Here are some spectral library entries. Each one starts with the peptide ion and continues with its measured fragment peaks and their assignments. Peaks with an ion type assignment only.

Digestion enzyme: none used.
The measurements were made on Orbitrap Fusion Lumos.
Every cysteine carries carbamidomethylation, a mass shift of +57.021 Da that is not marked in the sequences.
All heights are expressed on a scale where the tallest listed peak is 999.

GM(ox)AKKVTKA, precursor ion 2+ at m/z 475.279
949.546 : 999 (precursor+)
860.498 : 470 (b8+)
796.501 : 438 (b8-CH4SO+)
745.489 : 200 (y7+)
732.407 : 86 (b7+)
714.395 : 37 (b7-H2O+)
674.454 : 50 (y6+)
668.408 : 69 (b7-CH4SO+)
656.445 : 105 (y6-H2O+)
631.359 : 35 (b6+)
567.358 : 39 (b6-CH4SO+)
546.360 : 81 (y5+)
532.289 : 42 (b5+)
528.349 : 31 (y5-H2O+)
457.311 : 50 (internal KKVT)
446.766 : 18 (y8++)
427.302 : 39 (internal AKKV)
421.746 : 19 (b8-H2O++)
418.265 : 32 (y4+)
373.248 : 51 (y7++)
328.725 : 19 (y6-H2O++)
319.195 : 44 (y3+)
276.100 : 29 (b3+)
218.149 : 96 (y2+)
212.102 : 30 (b3-CH4SO+)
205.063 : 87 (b2+)
201.123 : 22 (y2-NH3+)
200.138 : 52 (y2-H2O+)
141.065 : 61 (b2-CH4SO+)
Est. probability: 0.99

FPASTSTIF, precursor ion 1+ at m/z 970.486
823.417 : 168 (y8+)
787.396 : 202 (b8-H2O+)
674.311 : 927 (b7-H2O+)
591.275 : 177 (b6+)
573.263 : 373 (b6-H2O+)
504.241 : 347 (b5+)
486.234 : 640 (b5-H2O+)
476.248 : 315 (a5+)
403.195 : 584 (b4+)
385.185 : 507 (b4-H2O+)
375.201 : 289 (a4+)
316.164 : 922 (b3+)
245.127 : 999 (b2+)
217.133 : 822 (a2+)
120.080 : 585 (imm F)
Est. probability: 0.99

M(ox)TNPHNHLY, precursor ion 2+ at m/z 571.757
1142.502 : 384 (precursor+)
995.467 : 79 (y8+)
961.426 : 185 (b8+)
933.430 : 241 (a8+)
894.417 : 106 (y7+)
848.344 : 999 (b7+)
831.324 : 47 (b7-NH3+)
830.334 : 120 (b7-H2O+)
820.348 : 372 (a7+)
784.346 : 190 (b7-CH4SO+)
780.376 : 710 (y6+)
763.350 : 47 (y6-NH3+)
711.289 : 48 (b6+)
683.329 : 73 (y5+)
599.302 : 109 (internal PHNHL)
597.243 : 29 (b5+)
546.264 : 100 (y4+)
498.234 : 23 (y8++)
486.220 : 56 (internal PHNH)
447.714 : 37 (y7++)
432.222 : 54 (y3+)
382.180 : 22 (y6-NH3++)
365.192 : 45 (internal NHL)
363.131 : 83 (b3+)
349.162 : 23 (internal NPH)
345.122 : 30 (b3-H2O+)
299.133 : 34 (b3-CH4SO+)
295.164 : 95 (y2+)
252.108 : 39 (internal HN)
249.089 : 229 (b2+)
235.118 : 32 (internal PH)
231.079 : 45 (b2-H2O+)
221.094 : 49 (a2+)
185.091 : 41 (b2-CH4SO+)
182.080 : 55 (y1+)
136.075 : 60 (imm Y)
110.071 : 62 (imm H)
Est. probability: 0.99

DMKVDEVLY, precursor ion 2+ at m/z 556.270
930.457 : 259 (b8+)
912.439 : 43 (b8-H2O+)
902.462 : 70 (a8+)
865.463 : 43 (y7+)
817.374 : 999 (b7+)
799.363 : 147 (b7-H2O+)
789.379 : 217 (a7+)
718.306 : 762 (b6+)
700.294 : 105 (b6-H2O+)
690.309 : 23 (a6+)
589.265 : 120 (b5+)
571.256 : 23 (b5-H2O+)
474.237 : 181 (b4+)
472.239 : 71 (internal KVDE)
457.228 : 62 (internal DEVL)
456.226 : 43 (b4-H2O+)
443.211 : 94 (internal VDEV)
375.168 : 62 (b3+)
359.656 : 23 (b6++)
357.158 : 22 (b3-H2O+)
344.144 : 113 (internal VDE)
343.197 : 14 (internal KVD)
295.164 : 331 (y2+)
247.074 : 15 (b2+)
245.076 : 25 (internal DE)
229.118 : 16 (internal EV)
219.079 : 37 (a2+)
215.103 : 14 (internal VD)
213.159 : 21 (internal VL)
185.164 : 22 (internal VL-CO)
182.081 : 772 (y1+)
136.076 : 375 (imm Y)
Est. probability: 0.99